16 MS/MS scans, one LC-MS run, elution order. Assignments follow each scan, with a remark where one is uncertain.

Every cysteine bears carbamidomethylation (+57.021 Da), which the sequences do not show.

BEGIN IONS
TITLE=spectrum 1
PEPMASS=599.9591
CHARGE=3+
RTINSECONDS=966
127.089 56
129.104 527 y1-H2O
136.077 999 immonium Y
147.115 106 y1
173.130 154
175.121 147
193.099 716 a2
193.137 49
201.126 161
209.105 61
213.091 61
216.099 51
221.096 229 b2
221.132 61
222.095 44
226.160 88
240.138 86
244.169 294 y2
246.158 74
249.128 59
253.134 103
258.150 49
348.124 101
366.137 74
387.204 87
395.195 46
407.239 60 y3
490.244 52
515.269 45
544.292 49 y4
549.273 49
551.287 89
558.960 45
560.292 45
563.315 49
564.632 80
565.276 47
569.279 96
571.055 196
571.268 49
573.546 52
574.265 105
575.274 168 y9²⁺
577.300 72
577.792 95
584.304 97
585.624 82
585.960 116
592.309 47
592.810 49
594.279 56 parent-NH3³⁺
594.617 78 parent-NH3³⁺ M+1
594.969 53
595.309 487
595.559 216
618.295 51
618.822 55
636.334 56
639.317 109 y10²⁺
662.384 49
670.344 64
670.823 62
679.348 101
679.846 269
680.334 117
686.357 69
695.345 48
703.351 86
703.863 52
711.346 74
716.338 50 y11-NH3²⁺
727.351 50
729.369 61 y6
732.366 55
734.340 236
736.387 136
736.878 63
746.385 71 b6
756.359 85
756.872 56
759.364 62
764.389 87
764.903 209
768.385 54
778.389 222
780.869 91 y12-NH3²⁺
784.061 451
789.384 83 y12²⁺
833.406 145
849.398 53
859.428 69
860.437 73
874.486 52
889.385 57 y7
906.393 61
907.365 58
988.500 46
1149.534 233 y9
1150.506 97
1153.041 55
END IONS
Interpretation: GYEK[Carbamyl]KPYCNAHYPK (confidence 75%); else GYEKK[Carbamyl]PYCNAHYPK (confidence 10%)

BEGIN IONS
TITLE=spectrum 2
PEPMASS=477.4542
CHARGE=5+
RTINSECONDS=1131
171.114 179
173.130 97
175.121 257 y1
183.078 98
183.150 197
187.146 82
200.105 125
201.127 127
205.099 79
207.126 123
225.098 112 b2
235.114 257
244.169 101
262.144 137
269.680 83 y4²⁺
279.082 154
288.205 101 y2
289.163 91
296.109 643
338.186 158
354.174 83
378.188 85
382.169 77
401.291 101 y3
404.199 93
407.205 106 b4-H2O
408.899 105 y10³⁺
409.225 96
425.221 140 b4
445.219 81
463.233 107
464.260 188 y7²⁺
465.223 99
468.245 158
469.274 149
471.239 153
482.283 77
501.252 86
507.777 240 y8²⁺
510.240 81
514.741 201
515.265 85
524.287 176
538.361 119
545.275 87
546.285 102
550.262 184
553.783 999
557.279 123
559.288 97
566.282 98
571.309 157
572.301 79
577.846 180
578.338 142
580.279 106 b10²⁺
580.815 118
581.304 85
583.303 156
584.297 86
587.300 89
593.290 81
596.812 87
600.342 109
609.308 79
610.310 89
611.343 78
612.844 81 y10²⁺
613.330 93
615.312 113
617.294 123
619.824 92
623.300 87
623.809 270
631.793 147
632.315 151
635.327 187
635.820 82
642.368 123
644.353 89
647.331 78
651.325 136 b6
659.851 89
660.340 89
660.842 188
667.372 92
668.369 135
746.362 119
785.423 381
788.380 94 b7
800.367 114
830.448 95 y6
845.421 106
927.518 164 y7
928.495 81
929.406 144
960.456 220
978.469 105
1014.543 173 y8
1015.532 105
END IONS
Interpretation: HSTVPEHHPHPISPYEHLLR (confidence 99%)
Elemental formula: C108H159N33O29
Taxon: Homo sapiens

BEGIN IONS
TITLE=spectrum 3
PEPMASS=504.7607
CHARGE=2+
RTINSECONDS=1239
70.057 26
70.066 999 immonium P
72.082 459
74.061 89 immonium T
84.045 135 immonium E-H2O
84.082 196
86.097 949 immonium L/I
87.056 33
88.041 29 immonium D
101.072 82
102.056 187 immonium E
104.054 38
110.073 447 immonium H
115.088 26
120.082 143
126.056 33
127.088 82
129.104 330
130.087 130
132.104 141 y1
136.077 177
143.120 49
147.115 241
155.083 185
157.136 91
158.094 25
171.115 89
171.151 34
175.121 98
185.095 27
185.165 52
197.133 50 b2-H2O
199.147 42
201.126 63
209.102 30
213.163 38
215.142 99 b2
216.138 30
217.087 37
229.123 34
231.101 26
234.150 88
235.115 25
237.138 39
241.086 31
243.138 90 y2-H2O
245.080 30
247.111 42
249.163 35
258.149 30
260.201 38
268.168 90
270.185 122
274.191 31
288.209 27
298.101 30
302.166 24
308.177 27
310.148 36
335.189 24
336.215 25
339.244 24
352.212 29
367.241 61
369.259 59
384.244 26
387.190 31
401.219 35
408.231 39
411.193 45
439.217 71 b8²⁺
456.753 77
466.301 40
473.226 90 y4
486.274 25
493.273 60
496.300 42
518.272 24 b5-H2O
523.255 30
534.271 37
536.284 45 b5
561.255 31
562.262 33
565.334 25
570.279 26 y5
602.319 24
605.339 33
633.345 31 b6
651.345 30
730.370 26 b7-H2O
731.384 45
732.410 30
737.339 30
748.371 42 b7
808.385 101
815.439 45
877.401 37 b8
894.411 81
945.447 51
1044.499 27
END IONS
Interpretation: LTHSPPDEL (confidence 65%)

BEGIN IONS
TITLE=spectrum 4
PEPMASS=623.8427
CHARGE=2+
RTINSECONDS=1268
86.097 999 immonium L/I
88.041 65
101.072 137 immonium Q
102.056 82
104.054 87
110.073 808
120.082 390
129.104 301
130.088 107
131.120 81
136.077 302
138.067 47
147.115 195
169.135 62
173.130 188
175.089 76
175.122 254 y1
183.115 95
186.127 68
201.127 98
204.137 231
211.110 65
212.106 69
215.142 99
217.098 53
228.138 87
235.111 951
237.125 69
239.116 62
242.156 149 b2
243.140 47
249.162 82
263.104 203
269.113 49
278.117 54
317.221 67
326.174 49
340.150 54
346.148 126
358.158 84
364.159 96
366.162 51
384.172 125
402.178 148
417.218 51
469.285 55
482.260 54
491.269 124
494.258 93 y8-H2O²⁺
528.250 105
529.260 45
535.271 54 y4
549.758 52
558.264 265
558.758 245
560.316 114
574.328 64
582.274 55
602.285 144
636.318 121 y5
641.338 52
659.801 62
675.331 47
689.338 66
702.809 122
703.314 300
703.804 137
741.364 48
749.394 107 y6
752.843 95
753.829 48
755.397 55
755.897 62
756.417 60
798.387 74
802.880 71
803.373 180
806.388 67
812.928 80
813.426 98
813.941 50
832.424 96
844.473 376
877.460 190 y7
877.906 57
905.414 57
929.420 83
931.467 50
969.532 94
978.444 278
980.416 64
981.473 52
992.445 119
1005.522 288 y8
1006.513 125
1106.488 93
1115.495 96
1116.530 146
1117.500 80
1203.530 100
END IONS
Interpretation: IQQQLTCSLR (confidence 90%)
Elemental formula: C51H91N17O17S
Taxon: Homo sapiens

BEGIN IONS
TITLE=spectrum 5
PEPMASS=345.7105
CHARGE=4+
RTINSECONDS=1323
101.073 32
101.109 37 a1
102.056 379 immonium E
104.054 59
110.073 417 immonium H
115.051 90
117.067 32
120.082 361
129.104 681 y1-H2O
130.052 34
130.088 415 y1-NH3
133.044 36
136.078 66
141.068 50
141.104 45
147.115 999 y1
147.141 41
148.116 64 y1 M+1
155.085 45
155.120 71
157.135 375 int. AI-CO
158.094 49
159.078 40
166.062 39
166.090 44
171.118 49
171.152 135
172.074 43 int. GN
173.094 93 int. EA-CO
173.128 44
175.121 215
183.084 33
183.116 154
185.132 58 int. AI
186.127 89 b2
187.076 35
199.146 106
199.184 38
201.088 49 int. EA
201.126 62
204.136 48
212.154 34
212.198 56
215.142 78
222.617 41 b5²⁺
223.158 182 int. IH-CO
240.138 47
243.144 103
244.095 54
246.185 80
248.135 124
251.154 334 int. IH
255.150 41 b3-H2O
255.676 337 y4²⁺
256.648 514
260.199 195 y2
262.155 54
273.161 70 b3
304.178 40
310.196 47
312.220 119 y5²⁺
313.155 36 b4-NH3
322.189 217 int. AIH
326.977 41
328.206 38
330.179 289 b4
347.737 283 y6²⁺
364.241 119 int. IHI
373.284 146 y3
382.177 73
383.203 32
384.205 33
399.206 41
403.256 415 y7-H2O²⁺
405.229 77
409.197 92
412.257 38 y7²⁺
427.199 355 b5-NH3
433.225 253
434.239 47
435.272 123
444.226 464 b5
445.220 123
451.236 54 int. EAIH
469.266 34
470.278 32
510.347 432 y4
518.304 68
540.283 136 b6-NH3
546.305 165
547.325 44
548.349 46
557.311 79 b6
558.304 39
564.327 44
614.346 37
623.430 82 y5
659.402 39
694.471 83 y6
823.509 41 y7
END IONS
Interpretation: KGSGNLEAIHIIK (confidence 99%)
Elemental formula: C61H106N18O18
Taxon: Homo sapiens

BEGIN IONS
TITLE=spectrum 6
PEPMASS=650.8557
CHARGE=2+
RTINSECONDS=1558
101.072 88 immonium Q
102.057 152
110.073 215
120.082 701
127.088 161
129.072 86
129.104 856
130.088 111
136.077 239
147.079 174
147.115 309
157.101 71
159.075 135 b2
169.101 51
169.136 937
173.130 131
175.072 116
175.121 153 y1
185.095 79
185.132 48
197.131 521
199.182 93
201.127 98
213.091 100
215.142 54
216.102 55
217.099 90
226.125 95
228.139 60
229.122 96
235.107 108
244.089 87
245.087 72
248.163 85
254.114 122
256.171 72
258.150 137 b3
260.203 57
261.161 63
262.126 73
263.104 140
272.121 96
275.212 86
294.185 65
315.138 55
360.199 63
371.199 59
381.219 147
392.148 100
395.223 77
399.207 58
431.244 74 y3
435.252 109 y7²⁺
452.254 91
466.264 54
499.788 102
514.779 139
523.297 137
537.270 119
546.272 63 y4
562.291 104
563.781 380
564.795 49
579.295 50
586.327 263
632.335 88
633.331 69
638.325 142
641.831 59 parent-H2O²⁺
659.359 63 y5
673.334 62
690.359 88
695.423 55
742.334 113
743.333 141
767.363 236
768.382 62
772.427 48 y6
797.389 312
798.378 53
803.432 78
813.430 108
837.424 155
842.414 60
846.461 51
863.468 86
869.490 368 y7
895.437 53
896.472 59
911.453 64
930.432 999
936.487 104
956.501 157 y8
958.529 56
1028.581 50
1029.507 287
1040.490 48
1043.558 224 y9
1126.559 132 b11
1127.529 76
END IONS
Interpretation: SAVSSPLLDQQR (confidence 90%)
Elemental formula: C54H93N17O20
Taxon: Homo sapiens

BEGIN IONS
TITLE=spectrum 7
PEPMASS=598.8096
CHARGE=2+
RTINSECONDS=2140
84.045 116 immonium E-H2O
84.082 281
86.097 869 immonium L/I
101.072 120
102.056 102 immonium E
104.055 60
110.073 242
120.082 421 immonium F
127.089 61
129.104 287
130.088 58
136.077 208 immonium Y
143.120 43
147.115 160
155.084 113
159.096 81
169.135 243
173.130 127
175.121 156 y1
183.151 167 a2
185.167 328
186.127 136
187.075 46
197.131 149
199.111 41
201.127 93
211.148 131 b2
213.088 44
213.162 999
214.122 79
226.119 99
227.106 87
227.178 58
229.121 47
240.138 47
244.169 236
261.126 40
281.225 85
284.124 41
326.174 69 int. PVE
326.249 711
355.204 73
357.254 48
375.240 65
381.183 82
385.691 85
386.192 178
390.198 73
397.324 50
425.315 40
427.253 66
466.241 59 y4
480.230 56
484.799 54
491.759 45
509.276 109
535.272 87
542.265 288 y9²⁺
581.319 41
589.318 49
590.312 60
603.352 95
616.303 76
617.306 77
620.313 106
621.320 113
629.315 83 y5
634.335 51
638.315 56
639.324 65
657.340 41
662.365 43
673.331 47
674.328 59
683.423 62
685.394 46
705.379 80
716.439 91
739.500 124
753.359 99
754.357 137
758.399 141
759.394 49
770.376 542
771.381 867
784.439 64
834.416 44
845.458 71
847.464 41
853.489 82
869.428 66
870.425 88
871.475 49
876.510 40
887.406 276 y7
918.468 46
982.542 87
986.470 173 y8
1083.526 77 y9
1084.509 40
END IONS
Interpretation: IPVEEYSFGR (confidence 80%)

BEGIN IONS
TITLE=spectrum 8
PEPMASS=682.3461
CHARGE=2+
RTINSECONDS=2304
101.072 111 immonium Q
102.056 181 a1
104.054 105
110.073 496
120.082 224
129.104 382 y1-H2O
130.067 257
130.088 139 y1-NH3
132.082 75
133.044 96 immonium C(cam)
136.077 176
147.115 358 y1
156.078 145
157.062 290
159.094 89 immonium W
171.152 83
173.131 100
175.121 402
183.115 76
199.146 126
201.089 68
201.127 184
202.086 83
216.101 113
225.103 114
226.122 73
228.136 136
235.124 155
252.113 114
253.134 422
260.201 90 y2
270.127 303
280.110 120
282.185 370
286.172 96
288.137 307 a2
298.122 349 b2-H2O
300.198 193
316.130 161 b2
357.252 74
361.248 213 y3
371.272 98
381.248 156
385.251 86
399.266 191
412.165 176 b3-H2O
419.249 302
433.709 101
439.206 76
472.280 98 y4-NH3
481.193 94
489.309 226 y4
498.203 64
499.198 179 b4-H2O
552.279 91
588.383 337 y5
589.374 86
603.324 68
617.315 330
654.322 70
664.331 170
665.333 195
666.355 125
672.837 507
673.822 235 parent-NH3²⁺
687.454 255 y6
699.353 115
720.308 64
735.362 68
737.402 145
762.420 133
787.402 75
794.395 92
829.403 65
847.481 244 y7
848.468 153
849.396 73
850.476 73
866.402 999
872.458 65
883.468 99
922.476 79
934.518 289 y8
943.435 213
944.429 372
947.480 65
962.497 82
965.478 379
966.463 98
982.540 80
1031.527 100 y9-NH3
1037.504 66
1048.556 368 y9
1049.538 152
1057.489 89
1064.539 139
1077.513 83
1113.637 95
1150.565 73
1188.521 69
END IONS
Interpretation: EWNSCVVQTLK (confidence 99%)
Elemental formula: C59H94N16O19S

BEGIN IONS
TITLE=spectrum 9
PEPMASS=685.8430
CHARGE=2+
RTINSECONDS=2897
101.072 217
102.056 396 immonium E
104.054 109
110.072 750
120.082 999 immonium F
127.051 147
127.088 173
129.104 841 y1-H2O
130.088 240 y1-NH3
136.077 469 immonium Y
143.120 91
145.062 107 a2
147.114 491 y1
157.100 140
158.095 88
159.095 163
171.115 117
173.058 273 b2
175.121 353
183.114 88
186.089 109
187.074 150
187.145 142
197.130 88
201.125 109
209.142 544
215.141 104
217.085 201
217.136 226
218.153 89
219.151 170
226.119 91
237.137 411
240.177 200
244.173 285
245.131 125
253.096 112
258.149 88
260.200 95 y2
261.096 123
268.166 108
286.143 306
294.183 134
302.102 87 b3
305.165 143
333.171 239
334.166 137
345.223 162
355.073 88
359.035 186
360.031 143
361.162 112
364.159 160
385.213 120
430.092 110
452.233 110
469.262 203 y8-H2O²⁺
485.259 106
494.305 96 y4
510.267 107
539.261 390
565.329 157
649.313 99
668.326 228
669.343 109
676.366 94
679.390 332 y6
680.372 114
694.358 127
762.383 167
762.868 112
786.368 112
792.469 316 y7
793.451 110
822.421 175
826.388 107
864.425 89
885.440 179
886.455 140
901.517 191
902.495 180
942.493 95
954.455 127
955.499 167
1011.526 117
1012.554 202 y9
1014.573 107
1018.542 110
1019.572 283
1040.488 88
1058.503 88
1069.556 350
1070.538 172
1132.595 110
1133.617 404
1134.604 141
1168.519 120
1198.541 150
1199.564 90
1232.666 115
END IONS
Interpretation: GDEGGYINASFIK (confidence 99%)
Elemental formula: C61H91N15O21
Taxon: Homo sapiens

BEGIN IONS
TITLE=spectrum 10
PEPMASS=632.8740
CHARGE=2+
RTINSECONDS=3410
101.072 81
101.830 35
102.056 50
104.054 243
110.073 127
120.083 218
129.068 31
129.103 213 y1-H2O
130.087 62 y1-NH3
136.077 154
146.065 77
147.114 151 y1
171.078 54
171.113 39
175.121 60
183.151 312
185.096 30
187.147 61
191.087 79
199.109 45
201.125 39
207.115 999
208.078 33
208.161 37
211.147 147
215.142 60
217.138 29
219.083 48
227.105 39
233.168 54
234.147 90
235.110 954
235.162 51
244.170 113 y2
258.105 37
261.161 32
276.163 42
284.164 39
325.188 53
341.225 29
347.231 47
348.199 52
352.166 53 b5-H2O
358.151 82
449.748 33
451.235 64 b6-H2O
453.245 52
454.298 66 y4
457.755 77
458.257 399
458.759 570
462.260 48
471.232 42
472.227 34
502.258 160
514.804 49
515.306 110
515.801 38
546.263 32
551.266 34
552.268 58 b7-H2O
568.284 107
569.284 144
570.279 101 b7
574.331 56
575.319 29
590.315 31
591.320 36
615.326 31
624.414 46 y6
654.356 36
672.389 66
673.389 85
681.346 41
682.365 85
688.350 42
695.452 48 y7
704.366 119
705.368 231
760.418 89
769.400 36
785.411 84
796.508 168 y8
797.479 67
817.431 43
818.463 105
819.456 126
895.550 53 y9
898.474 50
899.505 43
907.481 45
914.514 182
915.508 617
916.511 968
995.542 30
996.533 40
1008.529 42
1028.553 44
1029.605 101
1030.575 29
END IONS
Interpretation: GGGPTVTAGLPLPK (confidence 70%)

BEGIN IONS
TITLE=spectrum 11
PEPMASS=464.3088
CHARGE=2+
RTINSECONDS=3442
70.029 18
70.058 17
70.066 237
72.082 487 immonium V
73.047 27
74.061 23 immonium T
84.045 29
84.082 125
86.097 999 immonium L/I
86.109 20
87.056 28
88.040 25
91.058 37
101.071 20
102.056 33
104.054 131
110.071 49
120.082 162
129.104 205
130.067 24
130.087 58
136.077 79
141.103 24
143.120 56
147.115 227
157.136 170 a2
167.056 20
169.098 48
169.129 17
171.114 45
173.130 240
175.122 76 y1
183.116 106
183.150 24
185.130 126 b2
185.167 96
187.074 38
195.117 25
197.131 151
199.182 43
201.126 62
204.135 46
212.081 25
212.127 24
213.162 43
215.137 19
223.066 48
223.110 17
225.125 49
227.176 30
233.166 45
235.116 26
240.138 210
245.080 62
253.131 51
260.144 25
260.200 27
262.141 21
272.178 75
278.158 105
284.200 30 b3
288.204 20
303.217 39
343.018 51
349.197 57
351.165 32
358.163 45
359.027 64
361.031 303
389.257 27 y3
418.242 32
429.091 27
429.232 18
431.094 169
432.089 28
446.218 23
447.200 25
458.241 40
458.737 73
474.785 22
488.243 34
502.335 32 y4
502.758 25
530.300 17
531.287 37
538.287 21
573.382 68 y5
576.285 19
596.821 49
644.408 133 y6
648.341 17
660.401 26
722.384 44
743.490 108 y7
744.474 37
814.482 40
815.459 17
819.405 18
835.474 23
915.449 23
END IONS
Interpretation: AIVAALLTR (confidence 70%)

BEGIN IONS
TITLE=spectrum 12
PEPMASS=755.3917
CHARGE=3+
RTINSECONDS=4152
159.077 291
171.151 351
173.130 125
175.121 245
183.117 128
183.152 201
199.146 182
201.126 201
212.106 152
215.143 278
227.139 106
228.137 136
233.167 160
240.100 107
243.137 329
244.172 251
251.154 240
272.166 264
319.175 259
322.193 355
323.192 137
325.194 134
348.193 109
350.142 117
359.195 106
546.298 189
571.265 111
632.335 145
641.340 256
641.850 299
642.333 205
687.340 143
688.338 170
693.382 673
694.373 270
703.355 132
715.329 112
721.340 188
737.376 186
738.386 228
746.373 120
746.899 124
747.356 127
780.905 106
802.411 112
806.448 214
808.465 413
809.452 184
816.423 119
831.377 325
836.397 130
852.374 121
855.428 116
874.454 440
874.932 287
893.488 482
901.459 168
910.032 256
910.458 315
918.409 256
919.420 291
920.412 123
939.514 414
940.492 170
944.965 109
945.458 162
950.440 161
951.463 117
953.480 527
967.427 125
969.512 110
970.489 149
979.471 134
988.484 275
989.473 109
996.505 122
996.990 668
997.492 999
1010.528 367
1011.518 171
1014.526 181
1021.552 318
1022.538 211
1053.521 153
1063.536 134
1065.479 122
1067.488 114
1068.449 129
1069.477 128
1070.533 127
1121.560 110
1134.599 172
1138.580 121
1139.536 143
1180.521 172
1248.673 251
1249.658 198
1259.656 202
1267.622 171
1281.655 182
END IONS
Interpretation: unknown

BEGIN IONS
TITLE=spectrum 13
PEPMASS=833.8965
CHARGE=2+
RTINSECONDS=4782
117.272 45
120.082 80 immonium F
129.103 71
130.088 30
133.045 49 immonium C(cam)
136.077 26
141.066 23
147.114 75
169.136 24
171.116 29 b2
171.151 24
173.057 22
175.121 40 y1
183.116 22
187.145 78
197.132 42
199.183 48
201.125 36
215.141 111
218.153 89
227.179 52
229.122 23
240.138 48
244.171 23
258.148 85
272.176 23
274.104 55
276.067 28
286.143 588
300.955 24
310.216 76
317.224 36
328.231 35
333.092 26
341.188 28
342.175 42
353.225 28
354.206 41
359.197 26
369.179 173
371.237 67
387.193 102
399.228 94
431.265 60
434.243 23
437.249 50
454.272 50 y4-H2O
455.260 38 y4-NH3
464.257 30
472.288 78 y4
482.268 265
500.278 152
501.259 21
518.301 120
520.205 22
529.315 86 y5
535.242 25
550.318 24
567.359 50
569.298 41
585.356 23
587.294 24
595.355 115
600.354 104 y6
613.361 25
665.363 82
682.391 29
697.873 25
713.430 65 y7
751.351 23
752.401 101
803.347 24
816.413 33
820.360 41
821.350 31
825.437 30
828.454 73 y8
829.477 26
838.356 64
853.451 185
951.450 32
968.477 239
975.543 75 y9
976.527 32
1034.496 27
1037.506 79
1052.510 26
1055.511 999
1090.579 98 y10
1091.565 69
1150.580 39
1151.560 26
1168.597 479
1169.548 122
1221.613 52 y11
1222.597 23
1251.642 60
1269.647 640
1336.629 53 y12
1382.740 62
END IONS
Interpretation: LGCDMDFDIAGPSIR (confidence 90%)
Elemental formula: C70H111N19O24S2
Taxon: Homo sapiens

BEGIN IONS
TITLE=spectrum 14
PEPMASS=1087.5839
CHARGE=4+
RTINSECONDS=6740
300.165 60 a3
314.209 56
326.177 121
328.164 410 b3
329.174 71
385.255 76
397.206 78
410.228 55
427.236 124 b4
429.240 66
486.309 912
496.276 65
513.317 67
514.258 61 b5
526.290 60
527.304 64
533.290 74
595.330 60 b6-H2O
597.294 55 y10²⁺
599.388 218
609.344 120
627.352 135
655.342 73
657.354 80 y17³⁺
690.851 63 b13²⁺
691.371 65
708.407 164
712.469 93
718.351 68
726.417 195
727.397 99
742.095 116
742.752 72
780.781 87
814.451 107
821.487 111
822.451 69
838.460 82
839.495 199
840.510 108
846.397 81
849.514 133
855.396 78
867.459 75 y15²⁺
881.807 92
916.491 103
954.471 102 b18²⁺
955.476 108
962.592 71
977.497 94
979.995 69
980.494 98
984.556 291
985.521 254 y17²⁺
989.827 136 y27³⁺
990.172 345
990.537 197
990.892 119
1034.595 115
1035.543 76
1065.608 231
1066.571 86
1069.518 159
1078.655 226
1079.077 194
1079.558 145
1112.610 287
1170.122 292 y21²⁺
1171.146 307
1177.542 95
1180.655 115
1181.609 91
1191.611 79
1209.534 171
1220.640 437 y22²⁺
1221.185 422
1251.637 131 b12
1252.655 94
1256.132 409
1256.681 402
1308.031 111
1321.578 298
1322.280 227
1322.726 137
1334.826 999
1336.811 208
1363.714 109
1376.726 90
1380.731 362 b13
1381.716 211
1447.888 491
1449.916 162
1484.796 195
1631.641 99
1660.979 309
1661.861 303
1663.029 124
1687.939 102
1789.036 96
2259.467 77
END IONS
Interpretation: NNVVSVNKEPVAEPDIMATNGVVHVITNVLQPPAN[Deamidated]RPQER (confidence 30%); else NNVVSVNKEPVAEPDIMATN[Deamidated]GVVHVITNVLQPPANRPQER (confidence 25%); else NNVVSVNKEPVAEPDIMATNGVVHVITNVLQ[Deamidated]PPANRPQER (confidence 15%); else NNVVSVNKEPVAEPDIMATNGVVHVITNVLQPPANRPQ[Deamidated]ER (confidence 10%)

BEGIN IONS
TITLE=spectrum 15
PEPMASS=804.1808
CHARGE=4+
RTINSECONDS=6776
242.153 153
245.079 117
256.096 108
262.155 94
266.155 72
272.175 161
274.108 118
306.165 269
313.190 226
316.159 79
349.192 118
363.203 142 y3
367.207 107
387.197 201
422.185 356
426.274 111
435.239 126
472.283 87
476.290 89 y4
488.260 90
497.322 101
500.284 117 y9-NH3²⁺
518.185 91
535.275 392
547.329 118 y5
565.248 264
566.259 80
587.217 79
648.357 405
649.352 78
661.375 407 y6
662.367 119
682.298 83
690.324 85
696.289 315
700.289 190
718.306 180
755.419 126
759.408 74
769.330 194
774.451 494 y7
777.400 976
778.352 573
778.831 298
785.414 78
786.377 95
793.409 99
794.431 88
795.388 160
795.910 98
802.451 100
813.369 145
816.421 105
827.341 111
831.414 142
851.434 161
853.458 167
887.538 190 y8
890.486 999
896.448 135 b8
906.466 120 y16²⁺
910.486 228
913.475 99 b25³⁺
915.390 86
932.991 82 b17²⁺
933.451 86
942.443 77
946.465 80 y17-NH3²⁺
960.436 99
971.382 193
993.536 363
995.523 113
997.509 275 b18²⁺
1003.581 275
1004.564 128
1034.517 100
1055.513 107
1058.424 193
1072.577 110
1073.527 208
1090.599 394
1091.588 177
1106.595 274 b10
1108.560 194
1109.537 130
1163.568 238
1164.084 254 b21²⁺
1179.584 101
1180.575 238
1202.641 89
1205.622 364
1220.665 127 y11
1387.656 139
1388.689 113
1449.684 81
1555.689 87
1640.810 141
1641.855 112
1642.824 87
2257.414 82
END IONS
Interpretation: SPEDPEKLPIAKPNNAYEFGQ[Deamidated]IINALSTR (confidence 55%); else SPEDPEKLPIAKPNNAYEFGQIINALSTR as its M+1 isotope (confidence 20%); else SPEDPEKLPIAKPN[Deamidated]NAYEFGQIINALSTR (confidence 10%)
Taxon: Homo sapiens

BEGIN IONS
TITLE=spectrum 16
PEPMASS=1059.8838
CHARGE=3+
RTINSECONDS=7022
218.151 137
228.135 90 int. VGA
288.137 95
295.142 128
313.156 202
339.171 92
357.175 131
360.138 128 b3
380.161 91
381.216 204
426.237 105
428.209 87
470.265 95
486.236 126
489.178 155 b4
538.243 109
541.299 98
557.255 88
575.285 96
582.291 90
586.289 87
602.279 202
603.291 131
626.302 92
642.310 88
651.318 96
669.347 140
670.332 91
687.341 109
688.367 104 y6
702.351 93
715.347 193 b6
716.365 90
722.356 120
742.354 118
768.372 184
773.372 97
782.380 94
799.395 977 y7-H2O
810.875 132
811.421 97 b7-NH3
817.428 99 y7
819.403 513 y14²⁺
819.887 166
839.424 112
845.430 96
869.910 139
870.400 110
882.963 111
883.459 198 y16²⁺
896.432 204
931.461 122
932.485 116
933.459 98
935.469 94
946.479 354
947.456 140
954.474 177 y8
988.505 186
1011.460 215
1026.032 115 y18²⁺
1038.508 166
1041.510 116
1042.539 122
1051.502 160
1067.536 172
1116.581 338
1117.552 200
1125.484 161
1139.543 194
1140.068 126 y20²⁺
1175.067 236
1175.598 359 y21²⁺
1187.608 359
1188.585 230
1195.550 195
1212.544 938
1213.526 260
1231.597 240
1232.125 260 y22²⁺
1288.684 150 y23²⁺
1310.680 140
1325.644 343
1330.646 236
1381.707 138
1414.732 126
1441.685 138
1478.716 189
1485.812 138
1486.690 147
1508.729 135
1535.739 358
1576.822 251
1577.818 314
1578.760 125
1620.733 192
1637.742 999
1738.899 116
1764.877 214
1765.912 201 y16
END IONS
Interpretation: CAQELLLANNWVGAQEALQ[Deamidated]LHESLQGQR (confidence 35%); else CAQELLLANNWVGAQ[Deamidated]EALQLHESLQGQR (confidence 25%); else CAQELLLAN[Deamidated]NWVGAQEALQLHESLQGQR (confidence 10%); else CAQELLLANN[Deamidated]WVGAQEALQLHESLQGQR (confidence 10%)
Taxon: Homo sapiens

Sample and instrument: The sample was obtained from Homo sapiens. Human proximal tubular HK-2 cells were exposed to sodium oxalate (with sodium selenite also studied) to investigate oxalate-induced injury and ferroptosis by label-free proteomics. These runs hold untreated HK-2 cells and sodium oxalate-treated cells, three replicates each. Experimental condition: strain: HK-2; material: cells. Proteins were digested with trypsin. MS instrument: Q Exactive | fragmentation: HCD.